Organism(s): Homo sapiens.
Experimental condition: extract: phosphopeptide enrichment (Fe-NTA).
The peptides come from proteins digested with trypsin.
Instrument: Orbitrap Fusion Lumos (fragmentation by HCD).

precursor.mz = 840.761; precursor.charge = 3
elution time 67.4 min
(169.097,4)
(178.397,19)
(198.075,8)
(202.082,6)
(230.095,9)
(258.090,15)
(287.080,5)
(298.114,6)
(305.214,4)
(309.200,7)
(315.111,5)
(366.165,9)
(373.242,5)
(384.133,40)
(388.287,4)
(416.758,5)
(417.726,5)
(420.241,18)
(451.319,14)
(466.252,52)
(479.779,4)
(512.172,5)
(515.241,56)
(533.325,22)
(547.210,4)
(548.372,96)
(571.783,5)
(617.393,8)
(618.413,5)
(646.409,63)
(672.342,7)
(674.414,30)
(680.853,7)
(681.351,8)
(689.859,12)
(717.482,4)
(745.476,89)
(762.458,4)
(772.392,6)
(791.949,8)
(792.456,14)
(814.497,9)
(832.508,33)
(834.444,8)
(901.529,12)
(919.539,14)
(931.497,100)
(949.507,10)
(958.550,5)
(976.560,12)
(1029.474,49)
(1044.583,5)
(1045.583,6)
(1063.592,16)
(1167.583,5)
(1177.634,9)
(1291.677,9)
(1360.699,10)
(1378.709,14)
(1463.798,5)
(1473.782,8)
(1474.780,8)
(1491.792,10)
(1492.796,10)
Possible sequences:
  [TMTpro]-DLLVSSGSNNSLPC[Carbamidomethyl]GS[Phospho]PK[TMTpro] (firm)
PTMs: a TMTpro tag on the N-terminus, carbamidomethylation on C14, phosphorylation on S16 and a TMTpro tag on K18
Chemical formula: C91[13C]14H177N24[15N]4O38PS
Explained intensity: 82%
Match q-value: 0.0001
Protein: Protein PRR14L (PRR14L, Q5THK1)
Species: Homo sapiens
Neutral mass: 2519.261 Da
Residues the ladder does not order: P13-C14, G15-S16
Assignments: y(1) (451.319); y(2) (548.372); y(4) (772.392); y(6) (1029.474); y(6)++ (515.241); y(7)++ (571.783); b(1) (420.241); b(2) (533.325); b(3) (646.409); b(4) (745.476); b(5) (832.508); b(6) (919.539); b(7) (976.560); b(8) (1063.592); b(9) (1177.634); b(10) (1291.677); b(11) (1378.709); b(12) (1491.792); y(3)-H3PO4 (617.393); y(3)-H3PO4++ (309.200); y(4)-H3PO4 (674.414); y(5)-H3PO4 (834.444); y(5)-H3PO4++ (417.726); y(6)-H3PO4 (931.497); y(6)-H3PO4++ (466.252); y(7)-H3PO4 (1044.583); b(5)-H2O (814.497); b(6)-H2O (901.529); b(7)-H2O (958.550); b(8)-H2O (1045.583); b(11)-H2O (1360.699); b(12)-H2O (1473.782); b(12)-NH3 (1474.780); a(3) (618.413); a(4) (717.482); a(12) (1463.798); internal SN (202.082); internal PC[Carbamidomethyl]-CO (230.095); internal PC[Carbamidomethyl] (258.090); internal PC[Carbamidomethyl]G (315.111); tag ion (305.214); b(12) isotope (1492.796)